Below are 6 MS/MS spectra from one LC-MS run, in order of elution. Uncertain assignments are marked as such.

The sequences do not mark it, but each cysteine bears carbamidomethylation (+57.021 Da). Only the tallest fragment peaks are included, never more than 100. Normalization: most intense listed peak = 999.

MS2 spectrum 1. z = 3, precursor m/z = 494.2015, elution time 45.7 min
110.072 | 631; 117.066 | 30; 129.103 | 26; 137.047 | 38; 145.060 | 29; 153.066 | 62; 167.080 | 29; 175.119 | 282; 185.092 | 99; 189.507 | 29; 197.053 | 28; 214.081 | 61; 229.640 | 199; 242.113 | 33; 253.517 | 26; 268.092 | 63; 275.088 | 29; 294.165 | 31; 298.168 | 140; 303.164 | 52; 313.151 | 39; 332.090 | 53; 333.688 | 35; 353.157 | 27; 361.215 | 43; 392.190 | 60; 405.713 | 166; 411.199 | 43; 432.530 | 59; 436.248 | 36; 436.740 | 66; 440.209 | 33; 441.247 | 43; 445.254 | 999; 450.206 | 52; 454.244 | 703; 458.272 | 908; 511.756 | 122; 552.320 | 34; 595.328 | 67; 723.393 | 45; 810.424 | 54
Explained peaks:
y1: 175.12
y3: 361.22
y4: 458.27
y4++: 229.64
y5: 595.33
y5++: 298.17
y6++: 333.69
y7: 723.39
y8: 810.42
y8++: 405.71
y9++: 454.24
y10++: 511.76
b2: 145.06
y4-NH3: 441.25
b3-H3PO4: 214.08
a2: 117.07
PS-H2O internal: 167.08
PS internal: 185.09
PSG internal: 242.11
PSGA internal: 313.15
SGAH internal: 353.16
PSGAH internal: 450.21
H immonium: 110.07
Match: SGS(+79.97)M(+15.99)DPSGAHPSVR
Match confidence: 0.75
Close rivals: S(+79.97)GSM(+15.99)DPSGAHPSVR, probability 0.25
Positional isomers that this scan does not fully resolve.
Source protein: KH domain-containing, RNA-binding, signal transduction-associated protein 1 (KHDRBS1, Q07666)
Neutral mass: 1479.583 Da

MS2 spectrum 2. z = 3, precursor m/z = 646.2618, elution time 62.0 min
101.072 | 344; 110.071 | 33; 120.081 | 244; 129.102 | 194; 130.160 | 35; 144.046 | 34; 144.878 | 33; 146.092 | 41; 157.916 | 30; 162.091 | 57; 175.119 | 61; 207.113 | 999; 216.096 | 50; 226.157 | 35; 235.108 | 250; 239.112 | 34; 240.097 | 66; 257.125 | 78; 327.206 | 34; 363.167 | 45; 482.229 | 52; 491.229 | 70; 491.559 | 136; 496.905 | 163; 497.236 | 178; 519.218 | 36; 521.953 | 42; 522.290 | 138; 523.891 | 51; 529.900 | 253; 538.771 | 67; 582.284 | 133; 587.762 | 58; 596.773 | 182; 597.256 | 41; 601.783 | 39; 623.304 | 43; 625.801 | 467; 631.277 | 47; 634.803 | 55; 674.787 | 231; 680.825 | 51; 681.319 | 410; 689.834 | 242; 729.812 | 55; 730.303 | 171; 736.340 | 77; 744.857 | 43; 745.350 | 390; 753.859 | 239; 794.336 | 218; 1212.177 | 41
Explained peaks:
y1: 175.12
b2: 235.11
b3: 363.17
b4: 491.23
y6-H3PO4: 623.30
y10-H3PO4++: 587.76
y11-H3PO4++: 631.28
y12-H3PO4++: 674.79
a2: 207.11
Q immonium: 101.07
H immonium: 110.07
F immonium: 120.08
Match: SFQQSSLS(+79.97)RDS(+79.97)QGHGR
Match confidence: 0.60
Close rivals: SFQQSS(+79.97)LSRDS(+79.97)QGHGR, probability 0.25
Positional isomers that this scan does not fully resolve.
Source protein: Matrin-3 (MATR3, P43243)
Neutral mass: 1935.764 Da

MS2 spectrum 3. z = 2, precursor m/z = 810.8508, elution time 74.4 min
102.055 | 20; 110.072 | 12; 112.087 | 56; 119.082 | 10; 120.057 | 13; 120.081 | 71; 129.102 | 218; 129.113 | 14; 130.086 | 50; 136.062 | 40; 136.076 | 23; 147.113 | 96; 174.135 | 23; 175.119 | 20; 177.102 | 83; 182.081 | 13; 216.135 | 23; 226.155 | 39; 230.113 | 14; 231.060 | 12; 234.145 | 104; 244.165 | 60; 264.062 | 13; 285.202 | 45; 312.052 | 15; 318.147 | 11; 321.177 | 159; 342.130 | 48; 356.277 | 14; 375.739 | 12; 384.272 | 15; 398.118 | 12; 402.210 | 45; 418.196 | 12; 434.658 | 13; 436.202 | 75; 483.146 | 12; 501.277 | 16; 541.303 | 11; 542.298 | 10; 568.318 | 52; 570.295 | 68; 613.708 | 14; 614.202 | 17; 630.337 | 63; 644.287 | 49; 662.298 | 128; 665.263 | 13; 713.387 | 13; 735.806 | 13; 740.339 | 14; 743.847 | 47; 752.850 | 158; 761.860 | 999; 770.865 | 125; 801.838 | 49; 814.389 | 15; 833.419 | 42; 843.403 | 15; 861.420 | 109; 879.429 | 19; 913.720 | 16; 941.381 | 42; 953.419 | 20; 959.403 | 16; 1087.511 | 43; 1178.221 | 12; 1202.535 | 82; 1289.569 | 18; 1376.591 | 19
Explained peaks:
y1: 147.11
y2: 234.15
y3: 321.18
y4: 436.20
y6: 662.30
y9: 953.42
b4: 402.21
b5: 501.28
b9: 959.40
y1-H2O: 129.10
y1-NH3: 130.09
y2-H2O: 216.14
y4-H2O: 418.20
y6-H2O: 644.29
b6-H3PO4: 570.30
b9-H3PO4: 861.42
b9-H2O: 941.38
b11-H3PO4: 1087.51
b12-H3PO4: 1202.54
b13-H3PO4: 1289.57
parent-H3PO4++: 761.86
parent-H2O++: 801.84
PED internal: 342.13
E immonium: 102.06
R-NH3 immonium: 112.09
F immonium: 120.08
R immonium: 129.11
Match: ASSRVS(+79.97)GSFPEDSSK
Match confidence: 0.98
Bond coverage: 8 of 14
Source protein: Syntaxin-7 (STX7, O15400)
Neutral mass: 1619.687 Da

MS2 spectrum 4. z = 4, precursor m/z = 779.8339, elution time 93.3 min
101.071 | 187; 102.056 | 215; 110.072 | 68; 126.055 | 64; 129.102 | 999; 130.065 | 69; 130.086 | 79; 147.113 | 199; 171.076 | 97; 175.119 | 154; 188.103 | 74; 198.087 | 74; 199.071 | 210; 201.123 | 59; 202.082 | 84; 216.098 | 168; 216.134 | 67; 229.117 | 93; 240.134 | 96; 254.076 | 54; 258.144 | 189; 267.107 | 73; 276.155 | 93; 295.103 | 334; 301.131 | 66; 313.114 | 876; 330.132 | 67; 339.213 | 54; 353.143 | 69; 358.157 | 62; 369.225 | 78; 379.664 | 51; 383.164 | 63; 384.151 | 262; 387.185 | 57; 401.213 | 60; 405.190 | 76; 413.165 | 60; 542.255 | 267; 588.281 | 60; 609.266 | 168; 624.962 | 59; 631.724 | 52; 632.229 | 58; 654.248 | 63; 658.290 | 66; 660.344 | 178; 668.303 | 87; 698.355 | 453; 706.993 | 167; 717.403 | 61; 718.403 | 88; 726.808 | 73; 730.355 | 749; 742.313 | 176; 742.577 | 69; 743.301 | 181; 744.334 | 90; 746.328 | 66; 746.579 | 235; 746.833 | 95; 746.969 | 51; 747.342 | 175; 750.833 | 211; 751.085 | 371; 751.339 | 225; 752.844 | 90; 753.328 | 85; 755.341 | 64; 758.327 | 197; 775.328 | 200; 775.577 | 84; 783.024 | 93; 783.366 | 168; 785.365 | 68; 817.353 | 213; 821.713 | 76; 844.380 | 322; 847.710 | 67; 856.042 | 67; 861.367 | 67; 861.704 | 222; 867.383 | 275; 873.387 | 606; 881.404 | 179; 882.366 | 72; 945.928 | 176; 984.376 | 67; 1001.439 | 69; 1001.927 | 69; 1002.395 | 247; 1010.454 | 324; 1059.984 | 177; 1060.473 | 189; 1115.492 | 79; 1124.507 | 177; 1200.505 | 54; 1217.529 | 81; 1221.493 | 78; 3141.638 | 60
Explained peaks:
y1: 147.11
y2: 276.16
y3: 405.19
y4: 542.26
y6: 758.33
y6++: 379.66
y8: 1002.40
y10: 1217.53
y10++: 609.27
y13++: 752.84
y14++: 817.35
y15++: 881.40
y16++: 945.93
y17++: 1010.45
y18++: 1059.98
y18+++: 706.99
y19++: 1124.51
y20+++: 783.02
b2: 216.10
b13++: 742.31
y1-H2O: 129.10
y1-NH3: 130.09
y2-H2O: 258.14
y3-H2O: 387.19
y8-H2O: 984.38
y10-NH3: 1200.51
y13-NH3++: 744.33
y17-H2O++: 1001.44
y17-NH3++: 1001.93
y19-H2O++: 1115.49
b2-H2O: 198.09
b2-NH3: 199.07
b3-NH3: 313.11
b4-H2O: 383.16
b4-NH3: 384.15
b22-H2O++: 1221.49
a1: 101.07
a2: 188.10
parent-H3PO4++++: 755.34
parent-H2O++++: 775.33
parent-NH3++++: 775.58
VE-CO internal: 201.12
SN internal: 202.08
SK internal: 216.13
VE internal: 229.12
HE internal: 267.11
E immonium: 102.06
H immonium: 110.07
Match: QSNASS(+79.97)DVEVEEKETSVSKEDTDHEEK
Match confidence: 0.50
Close rivals: QSNAS(+79.97)SDVEVEEKETSVSKEDTDHEEK, probability 0.45
Positional isomers that this scan does not fully resolve.
Source protein: PC4 and SFRS1-interacting protein (PSIP1, O75475)
Neutral mass: 3115.306 Da

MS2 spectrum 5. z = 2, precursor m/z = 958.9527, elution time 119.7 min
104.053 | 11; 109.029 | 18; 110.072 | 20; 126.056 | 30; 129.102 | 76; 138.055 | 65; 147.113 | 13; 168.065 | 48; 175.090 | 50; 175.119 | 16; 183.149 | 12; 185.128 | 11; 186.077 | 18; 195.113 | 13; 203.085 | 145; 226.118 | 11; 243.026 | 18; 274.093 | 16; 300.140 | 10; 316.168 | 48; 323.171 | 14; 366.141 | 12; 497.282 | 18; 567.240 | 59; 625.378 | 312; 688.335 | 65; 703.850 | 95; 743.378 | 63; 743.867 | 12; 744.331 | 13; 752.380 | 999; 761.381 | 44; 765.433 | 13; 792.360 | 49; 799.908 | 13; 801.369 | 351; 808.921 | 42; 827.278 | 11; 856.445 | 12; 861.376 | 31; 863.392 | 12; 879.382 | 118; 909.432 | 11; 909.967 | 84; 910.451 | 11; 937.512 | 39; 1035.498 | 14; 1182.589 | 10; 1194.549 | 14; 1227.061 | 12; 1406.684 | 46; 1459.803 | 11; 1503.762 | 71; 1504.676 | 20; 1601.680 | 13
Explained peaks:
y1: 147.11
y5: 625.38
y9: 1035.50
y13: 1504.68
y14++: 801.37
b2: 203.09
b3: 316.17
y1-H2O: 129.10
y7-H3PO4: 765.43
y9-H3PO4: 937.51
y13-H3PO4++: 703.85
y13-NH3++: 744.33
y14-H3PO4: 1503.76
y14-H3PO4++: 752.38
y14-H2O++: 792.36
y15-H3PO4++: 808.92
b12-H3PO4: 1194.55
a2: 175.09
parent-H3PO4++: 909.97
AL internal: 185.13
PP internal: 195.11
PQ internal: 226.12
PPQ internal: 323.17
PPQED internal: 567.24
M immonium: 104.05
Match: MALPPQEDATAS(+79.97)PPRQK
Match confidence: 0.90
Bond coverage: 6 of 16
Source protein: Serine/arginine repetitive matrix protein 2 (SRRM2, Q9UQ35)
Neutral mass: 1915.891 Da

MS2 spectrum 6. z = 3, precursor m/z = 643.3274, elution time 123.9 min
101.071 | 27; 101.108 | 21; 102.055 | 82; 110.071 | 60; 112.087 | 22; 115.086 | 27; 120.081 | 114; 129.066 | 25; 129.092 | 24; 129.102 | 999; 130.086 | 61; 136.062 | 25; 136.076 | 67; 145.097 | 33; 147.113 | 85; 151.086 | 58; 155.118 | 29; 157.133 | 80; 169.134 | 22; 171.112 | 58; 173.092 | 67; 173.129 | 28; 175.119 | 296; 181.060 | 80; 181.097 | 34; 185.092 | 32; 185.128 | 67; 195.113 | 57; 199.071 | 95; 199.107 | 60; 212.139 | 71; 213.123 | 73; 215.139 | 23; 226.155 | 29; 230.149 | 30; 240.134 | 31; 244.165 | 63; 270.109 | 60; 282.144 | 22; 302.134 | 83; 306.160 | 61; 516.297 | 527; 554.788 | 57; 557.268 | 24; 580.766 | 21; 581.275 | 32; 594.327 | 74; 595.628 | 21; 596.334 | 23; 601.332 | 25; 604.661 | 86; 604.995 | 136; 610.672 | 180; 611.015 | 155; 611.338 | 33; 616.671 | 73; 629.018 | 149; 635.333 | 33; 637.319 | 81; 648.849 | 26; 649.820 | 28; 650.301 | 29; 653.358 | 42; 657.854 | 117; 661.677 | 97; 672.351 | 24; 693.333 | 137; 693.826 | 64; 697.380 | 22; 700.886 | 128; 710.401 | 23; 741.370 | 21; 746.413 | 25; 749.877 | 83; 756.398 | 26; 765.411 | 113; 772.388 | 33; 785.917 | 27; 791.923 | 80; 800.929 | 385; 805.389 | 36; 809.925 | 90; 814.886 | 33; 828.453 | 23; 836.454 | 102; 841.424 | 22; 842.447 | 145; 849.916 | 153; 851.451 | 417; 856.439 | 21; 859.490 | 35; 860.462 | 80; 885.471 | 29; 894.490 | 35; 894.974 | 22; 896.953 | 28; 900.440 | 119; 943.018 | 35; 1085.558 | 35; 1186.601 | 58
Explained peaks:
y1: 175.12
y2: 306.16
y4: 516.30
y11++: 649.82
y12++: 693.33
y13++: 749.88
y15++: 849.92
y16++: 900.44
b2: 230.15
y6-H3PO4: 672.35
y7-H3PO4: 828.45
y13-H3PO4++: 700.89
y13-NH3++: 741.37
y14-H3PO4++: 765.41
y14-H2O++: 805.39
y15-H3PO4++: 800.93
y16-H3PO4++: 851.45
b2-H2O: 212.14
b2-NH3: 213.12
b13-H3PO4++: 657.85
a1: 101.11
parent-H3PO4+++: 610.67
parent-H2O+++: 637.32
TAE internal: 302.13
E immonium: 102.06
R-NH3 immonium: 112.09
Match: KTAEISSTALRSS(+79.97)PIMR
Match confidence: 0.85
Close rivals: KTAEISSTALRS(+79.97)SPIMR, probability 0.15
Positional isomers that this scan does not fully resolve.
Bond coverage: 8 of 16
Source protein: Inositol hexakisphosphate and diphosphoinositol-pentakisphosphate kinase 2 (PPIP5K2, O43314)
Neutral mass: 1926.960 Da

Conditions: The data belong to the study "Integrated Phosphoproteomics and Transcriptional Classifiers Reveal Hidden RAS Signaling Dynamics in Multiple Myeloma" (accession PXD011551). Organism(s): Homo sapiens. Experimental condition: health: multiple myeloma; strain: AMO-1; extract: phosphopeptide enrichment (Fe3+-IMAC). Proteins were digested with trypsin. Instrument = Q Exactive Plus; fragmentation = HCD.